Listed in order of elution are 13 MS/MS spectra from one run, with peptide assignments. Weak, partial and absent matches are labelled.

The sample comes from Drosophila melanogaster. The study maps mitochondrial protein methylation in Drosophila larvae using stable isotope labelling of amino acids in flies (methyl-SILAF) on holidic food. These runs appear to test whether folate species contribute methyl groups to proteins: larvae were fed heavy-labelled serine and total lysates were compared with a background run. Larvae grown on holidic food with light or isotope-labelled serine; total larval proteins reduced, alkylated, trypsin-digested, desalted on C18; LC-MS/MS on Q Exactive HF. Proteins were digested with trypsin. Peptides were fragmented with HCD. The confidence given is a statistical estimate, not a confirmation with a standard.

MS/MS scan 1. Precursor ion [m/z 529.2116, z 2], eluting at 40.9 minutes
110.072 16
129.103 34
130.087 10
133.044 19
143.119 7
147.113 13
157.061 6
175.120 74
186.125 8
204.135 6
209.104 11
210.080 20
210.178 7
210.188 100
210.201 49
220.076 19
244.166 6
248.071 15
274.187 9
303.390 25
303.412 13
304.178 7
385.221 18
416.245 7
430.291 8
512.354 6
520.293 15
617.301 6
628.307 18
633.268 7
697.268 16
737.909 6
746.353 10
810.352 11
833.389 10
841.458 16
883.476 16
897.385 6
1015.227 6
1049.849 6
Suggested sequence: C(+57.02)SLNC(+57.02)M(+15.99)EK (prob. 0.99)
PTMs: carbamidomethylation on C1, carbamidomethylation on C5 and oxidation on M6
Elemental formula: C39H68N12O16S3
Precursor mass error: +4.5 ppm
Protein: Mitochondrial import inner membrane translocase subunit Tim9 (Tim9a, Q9VYD7)
Species: Drosophila melanogaster
Marked peaks:
y1-18 129.10
y1-17 130.09
a1 133.04
y1 147.11
a2 220.08
b2 248.07
y5-64 633.27
y5 697.27
y6-64 746.35
y6 810.35
y7-64 833.39
y7 897.39

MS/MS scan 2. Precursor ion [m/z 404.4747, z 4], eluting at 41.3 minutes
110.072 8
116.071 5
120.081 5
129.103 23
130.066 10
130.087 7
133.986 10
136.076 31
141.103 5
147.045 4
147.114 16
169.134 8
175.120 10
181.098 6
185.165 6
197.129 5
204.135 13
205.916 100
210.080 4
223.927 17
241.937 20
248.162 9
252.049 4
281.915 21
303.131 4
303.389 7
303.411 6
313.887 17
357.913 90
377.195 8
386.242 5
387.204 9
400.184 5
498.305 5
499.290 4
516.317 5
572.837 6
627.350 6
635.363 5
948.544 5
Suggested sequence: STNPAPVANKHLHTK (prob. 0.90)
PTMs: none
Elemental formula: C70H115N23O21
Precursor mass error: +3.7 ppm
Protein: Trifunctional enzyme subunit alpha, mitochondrial (Mtpalpha, Q9V397)
Species: Drosophila melanogaster
Marked peaks:
imm H 110.07
y2-17^2 116.07
y1-18 129.10
y1-17 130.09
y1 147.11
y2 248.16
b3 303.13
b4 400.18
y4 498.31
y10^2 572.84
y5 635.36
y8 948.54

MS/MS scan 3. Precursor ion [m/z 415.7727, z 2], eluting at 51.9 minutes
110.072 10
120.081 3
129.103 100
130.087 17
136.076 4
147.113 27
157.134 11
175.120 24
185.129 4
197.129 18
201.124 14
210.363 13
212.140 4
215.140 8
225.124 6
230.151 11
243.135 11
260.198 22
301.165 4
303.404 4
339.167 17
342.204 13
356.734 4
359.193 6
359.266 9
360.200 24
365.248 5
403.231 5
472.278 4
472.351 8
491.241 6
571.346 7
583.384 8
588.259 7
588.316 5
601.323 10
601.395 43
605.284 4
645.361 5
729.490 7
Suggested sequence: TKEIVLK (prob. 0.99)
PTMs: none
Elemental formula: C38H71N9O11
Precursor mass error: +4.3 ppm
Protein: NADH dehydrogenase [ubiquinone] flavoprotein 1, mitochondrial (ND-51, Q9VMI3)
Species: Drosophila melanogaster
Marked peaks:
y1-18 129.10
y1-17 130.09
y1 147.11
b2-18 212.14
b2 230.15
y2 260.20
EIV internal 342.20
y6-17^2 356.73
b3 359.19
y3 359.27
y6^2 365.25
b4 472.28
y4 472.35
b5 571.35
y5-18 583.38
y5 601.40
y6 729.49

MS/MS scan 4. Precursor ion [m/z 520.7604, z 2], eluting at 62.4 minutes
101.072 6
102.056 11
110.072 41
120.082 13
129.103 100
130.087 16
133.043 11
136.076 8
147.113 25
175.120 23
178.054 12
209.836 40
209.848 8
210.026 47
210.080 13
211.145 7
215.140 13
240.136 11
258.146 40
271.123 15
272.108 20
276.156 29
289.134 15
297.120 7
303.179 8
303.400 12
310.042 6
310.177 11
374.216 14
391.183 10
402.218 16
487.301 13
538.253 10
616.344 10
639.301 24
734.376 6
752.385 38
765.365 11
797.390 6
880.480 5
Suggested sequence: C(+57.02)KLTFDEK (prob. 0.99)
PTMs: carbamidomethylation on C1
Elemental formula: C45H73N11O15S
Precursor mass error: +5.2 ppm
Protein: GH25425p (Dmel\CG6180, Q9VK60)
Species: Drosophila melanogaster
Marked peaks:
imm E 102.06
imm F 120.08
y1-18 129.10
y1-17 130.09
a1 133.04
y1 147.11
LT internal 215.14
y2-18 258.15
b2-18 271.12
b2-17 272.11
y2 276.16
b2 289.13
y3 391.18
b3 402.22
y4 538.25
y5 639.30
y6-18 734.38
y6 752.39
b6 765.37
y7 880.48

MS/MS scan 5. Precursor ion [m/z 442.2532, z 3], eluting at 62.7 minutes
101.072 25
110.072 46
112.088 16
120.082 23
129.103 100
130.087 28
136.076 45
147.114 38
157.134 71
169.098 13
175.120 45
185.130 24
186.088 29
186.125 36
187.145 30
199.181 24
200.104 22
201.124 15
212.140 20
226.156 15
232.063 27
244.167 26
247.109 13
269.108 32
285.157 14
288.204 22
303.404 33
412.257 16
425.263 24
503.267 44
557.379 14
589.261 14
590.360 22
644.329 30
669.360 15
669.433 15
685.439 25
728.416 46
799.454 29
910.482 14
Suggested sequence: LANVQAPKPC(+57.02)VK (prob. 0.90)
PTMs: carbamidomethylation on C10
Elemental formula: C58H101N17O16S
Precursor mass error: +3.4 ppm
Protein: GEO08278p1 (Gbp3, Q9VCT2)
Species: Drosophila melanogaster
Marked peaks:
imm Q 101.07
y1-18 129.10
y1-17 130.09
y1 147.11
a2 157.13
b2 185.13
ANV internal 285.16
y4 503.27
y6 728.42
y7 799.45
y8-17 910.48

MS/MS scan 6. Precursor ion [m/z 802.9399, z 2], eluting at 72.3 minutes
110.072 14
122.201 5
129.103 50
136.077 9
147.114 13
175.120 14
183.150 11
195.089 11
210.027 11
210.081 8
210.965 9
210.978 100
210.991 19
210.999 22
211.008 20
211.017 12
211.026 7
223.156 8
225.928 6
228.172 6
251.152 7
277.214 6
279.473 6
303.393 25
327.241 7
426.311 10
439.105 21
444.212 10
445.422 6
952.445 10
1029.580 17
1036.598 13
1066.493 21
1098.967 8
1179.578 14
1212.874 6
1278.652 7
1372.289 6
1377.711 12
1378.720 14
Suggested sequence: KVVVLNSTEMATNAK (prob. 0.90)
PTMs: none
Elemental formula: C68H121N19O23S
Precursor mass error: +3.1 ppm
Protein: LD45607p (CG31879, Q7KTG0)
Species: Drosophila melanogaster
Marked peaks:
y1-18 129.10
y1 147.11
b2 228.17
b3 327.24
b4 426.31
y9 952.45
y10 1066.49
y11 1179.58
y12 1278.65
y13 1377.71
y13 iso1 1378.72

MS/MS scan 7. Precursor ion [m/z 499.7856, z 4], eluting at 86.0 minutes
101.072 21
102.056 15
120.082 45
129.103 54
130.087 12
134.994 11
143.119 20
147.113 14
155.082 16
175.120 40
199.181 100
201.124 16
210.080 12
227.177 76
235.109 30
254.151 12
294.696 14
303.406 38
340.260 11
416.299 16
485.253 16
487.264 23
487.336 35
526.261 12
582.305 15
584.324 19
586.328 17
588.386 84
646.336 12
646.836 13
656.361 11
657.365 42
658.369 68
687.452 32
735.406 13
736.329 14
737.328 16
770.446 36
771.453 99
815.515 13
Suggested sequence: QAVENC(+57.02)RPLLQVTAIKR (prob. 0.90)
PTMs: carbamidomethylation on C6
Elemental formula: C85H150N28O25S
Precursor mass error: +4.3 ppm
Protein: Small ribosomal subunit protein uS7m (mRpS7, Q9VKX4)
Species: Drosophila melanogaster
Marked peaks:
a1 101.07
imm E 102.06
y1 175.12
y5^2 294.70
y3 416.30
y4 487.34
b9-17^2 526.26
b10-18^2 582.31
y5 588.39
b11-18^2 646.34
b11-18^2 iso1 646.84
y6 687.45
y7 815.52

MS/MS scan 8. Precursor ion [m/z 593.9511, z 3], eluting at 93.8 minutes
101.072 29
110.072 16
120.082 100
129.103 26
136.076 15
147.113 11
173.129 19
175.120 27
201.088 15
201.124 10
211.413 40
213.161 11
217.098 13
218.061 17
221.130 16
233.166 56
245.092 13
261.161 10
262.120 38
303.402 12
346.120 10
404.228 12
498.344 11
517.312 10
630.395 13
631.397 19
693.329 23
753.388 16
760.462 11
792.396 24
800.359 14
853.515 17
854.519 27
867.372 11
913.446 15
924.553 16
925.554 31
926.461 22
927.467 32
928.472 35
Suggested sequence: GC(+57.02)QIAEESLVDDMKGK (prob. 0.90)
PTMs: carbamidomethylation on C2
Elemental formula: C72H122N20O28S2
Precursor mass error: +7.6 ppm
Protein: Glutamate dehydrogenase, mitochondrial (Gdh, P54385)
Species: Drosophila melanogaster
Marked peaks:
imm Q 101.07
y1-18 129.10
y1 147.11
b2 218.06
b3 346.12
y6 693.33
y7 792.40

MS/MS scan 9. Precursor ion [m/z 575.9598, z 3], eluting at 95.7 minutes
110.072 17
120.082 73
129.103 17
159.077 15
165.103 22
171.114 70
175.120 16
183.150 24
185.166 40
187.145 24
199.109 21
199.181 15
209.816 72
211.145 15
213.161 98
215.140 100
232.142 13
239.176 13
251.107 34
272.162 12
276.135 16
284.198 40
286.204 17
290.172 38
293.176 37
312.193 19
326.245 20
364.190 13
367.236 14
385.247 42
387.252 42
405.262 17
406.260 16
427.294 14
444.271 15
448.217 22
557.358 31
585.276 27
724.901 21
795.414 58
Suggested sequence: TPIVGFNSDPLHSEGR (prob. 0.90)
PTMs: none
Elemental formula: C75H116N22O25
Precursor mass error: +5.4 ppm
Protein: NAD kinase 2, mitochondrial (Nadk2, A0A0B4KEG0)
Species: Drosophila melanogaster
Marked peaks:
imm H 110.07
imm F 120.08
a2 171.11
y1 175.12
b2 199.11
y2 232.14
a3 284.20
b3 312.19
PIVG internal 367.24
y4 448.22
y5 585.28
y7 795.41

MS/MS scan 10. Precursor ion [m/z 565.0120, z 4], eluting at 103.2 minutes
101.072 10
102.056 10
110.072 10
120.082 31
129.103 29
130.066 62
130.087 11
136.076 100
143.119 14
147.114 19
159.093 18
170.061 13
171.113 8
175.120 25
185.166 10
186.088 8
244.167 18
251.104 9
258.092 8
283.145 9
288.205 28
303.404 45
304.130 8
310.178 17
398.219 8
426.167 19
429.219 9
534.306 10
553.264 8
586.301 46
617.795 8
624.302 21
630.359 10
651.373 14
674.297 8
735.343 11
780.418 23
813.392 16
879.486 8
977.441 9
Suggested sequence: YFDYLSAYSAVNQGHC(+57.02)HPK (prob. 0.90)
PTMs: carbamidomethylation on C16
Elemental formula: C102H141N27O30S
Precursor mass error: +5.8 ppm
Protein: Ornithine aminotransferase, mitochondrial (Oat, Q9VW26)
Species: Drosophila melanogaster
Marked peaks:
imm Q 101.07
imm H 110.07
imm F 120.08
y1-18 129.10
y1-17 130.09
imm Y 136.08
y1 147.11
y2 244.17
a2 283.15
b3 426.17
y11^2 617.80
y6 735.34
y8 977.44
Probable second peptide in the scan: IHFATDQVEIEVYK, 3+, precursor 564.63. Ions: y2 310.18, b3 398.22, y5 651.37, y6 780.42, b7 813.39, y7 879.49

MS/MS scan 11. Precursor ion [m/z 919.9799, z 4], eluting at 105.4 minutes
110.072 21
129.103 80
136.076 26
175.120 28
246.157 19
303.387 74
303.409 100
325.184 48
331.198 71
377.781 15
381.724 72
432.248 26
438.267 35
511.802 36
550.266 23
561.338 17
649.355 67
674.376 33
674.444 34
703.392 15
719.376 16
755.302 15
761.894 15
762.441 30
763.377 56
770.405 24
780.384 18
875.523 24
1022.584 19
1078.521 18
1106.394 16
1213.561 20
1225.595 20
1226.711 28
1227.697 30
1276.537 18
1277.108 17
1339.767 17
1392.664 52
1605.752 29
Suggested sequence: ALIYTSIIFGWVYFVAWSVSFYPQIWSNYR (prob. 0.60); or something else (prob. 0.40)
Marked peaks:
imm Y 136.08
y1 175.12
b6 649.36
b7 762.44
y12^2 780.38
b8 875.52
b9 1022.58
y22-18^2 1392.66

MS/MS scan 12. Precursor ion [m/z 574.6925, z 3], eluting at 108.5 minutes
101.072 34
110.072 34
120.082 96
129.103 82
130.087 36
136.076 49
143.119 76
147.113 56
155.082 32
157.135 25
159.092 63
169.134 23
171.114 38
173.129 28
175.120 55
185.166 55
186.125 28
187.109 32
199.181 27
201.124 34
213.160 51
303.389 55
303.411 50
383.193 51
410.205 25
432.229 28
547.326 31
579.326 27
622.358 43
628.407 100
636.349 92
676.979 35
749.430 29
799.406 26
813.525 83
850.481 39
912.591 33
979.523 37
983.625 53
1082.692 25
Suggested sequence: QADIIVVAVGKPGLITK (prob. 0.90)
PTMs: none
Elemental formula: C79H140N20O22
Precursor mass error: +6.1 ppm
Protein: Bifunctional methylenetetrahydrofolate dehydrogenase/cyclohydrolase, mitochondrial (Nmdmc, Q04448)
Species: Drosophila melanogaster
Marked peaks:
a1 101.07
y1-18 129.10
y1-17 130.09
y1 147.11
b4-18 410.21
b6-18 622.36
y6 628.41
y8 813.53
y9 912.59
y10 983.63
y11 1082.69

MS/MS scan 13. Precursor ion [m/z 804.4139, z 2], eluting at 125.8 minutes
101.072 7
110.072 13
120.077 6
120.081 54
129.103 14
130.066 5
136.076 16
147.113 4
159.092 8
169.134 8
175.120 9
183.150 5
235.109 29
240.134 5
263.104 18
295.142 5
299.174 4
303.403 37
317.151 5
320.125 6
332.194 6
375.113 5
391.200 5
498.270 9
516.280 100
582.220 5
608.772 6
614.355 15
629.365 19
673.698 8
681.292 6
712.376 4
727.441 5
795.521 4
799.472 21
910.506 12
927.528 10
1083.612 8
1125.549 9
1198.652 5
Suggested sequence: DFFDGVQGIIPSQGK (prob. 0.99)
PTMs: none
Elemental formula: C73H110N18O23
Precursor mass error: +8.8 ppm
Protein: Probable cytochrome P450 12a5, mitochondrial (Cyp12a5, Q9VE01)
Species: Drosophila melanogaster
Marked peaks:
imm Q 101.07
imm F 120.08
y1-18 129.10
y1 147.11
a2 235.11
b2 263.10
QGI internal 299.17
FDG internal 320.13
y3 332.19
y5-18 498.27
y5 516.28
b5 582.22
y6 629.37
b6 681.29
y8 799.47
y9-17 910.51
y9 927.53
y11 1083.61
y12 1198.65